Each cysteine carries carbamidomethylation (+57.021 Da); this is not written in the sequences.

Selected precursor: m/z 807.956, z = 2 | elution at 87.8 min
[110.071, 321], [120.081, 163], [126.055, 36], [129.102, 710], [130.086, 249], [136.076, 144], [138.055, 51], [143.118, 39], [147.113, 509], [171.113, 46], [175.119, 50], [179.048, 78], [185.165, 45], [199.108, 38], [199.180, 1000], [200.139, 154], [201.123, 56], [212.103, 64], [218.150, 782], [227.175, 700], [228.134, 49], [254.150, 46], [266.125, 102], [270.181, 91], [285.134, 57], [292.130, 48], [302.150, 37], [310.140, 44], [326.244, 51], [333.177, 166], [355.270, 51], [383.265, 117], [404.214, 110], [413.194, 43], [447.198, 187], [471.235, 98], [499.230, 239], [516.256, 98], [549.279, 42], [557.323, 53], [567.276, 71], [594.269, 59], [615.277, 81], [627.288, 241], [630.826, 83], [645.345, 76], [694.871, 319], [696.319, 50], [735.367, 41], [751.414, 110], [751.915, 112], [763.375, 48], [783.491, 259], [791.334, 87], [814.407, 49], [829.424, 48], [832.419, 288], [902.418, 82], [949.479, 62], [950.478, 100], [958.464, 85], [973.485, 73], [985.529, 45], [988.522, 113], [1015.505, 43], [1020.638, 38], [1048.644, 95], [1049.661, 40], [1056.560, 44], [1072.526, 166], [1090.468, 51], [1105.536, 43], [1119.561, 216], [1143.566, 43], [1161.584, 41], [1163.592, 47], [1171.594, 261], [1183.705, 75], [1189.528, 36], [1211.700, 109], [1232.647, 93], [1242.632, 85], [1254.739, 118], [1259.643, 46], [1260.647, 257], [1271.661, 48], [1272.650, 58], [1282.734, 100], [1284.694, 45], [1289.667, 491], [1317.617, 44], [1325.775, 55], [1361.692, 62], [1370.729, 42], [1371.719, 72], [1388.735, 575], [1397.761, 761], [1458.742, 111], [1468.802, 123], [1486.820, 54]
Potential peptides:
1) LIVGLMRPPAYADAK - high
Mods: none
Intensity explained: 66%
Backbone bonds with an ion: 13 of 14
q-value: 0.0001
Protein's organism: Bos taurus
Precursor neutral mass: 1613.897 Da
Residues the ladder does not order: P9-A10
What each peak is: {"y1-18": 129.102, "y1-17": 130.086, "immonium Y": 136.076, "internal GL-28": 143.118, "y1": 147.113, "internal GL": 171.113, "a2": 199.180, "y2-18": 200.139, "y2-17": 201.123, "y2": 218.150, "b2": 227.175, "internal IVG": 270.181, "b3": 326.244, "y3": 333.177, "a4": 355.270, "b4": 383.265, "y4": 404.214, "y5": 567.276, "internal PPAYAD": 615.277, "y13^2": 694.871, "y7": 735.367, "y14^2": 751.414, "y14^2 isotope": 751.915, "b7": 783.491, "y8-18": 814.407, "y8": 832.419, "y9": 988.522, "y10": 1119.561, "a11": 1183.705, "b11": 1211.700, "y11": 1232.647, "a12": 1254.739, "y12-18": 1271.661, "y12-17": 1272.650, "b12": 1282.734, "y12": 1289.667, "y13-18": 1370.729, "y13-17": 1371.719, "y13": 1388.735, "b13": 1397.761, "b14": 1468.802}

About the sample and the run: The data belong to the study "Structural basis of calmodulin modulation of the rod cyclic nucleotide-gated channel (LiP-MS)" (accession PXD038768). The sample material stems from Bos taurus. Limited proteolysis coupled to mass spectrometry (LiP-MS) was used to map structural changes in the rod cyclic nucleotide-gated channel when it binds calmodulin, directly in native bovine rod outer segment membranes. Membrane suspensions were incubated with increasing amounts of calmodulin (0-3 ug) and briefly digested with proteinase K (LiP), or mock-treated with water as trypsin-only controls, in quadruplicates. Sample details: material: rod outer segment membranes. Protein cleavage by trypsin. Run on Orbitrap Exploris 480, fragmented with HCD.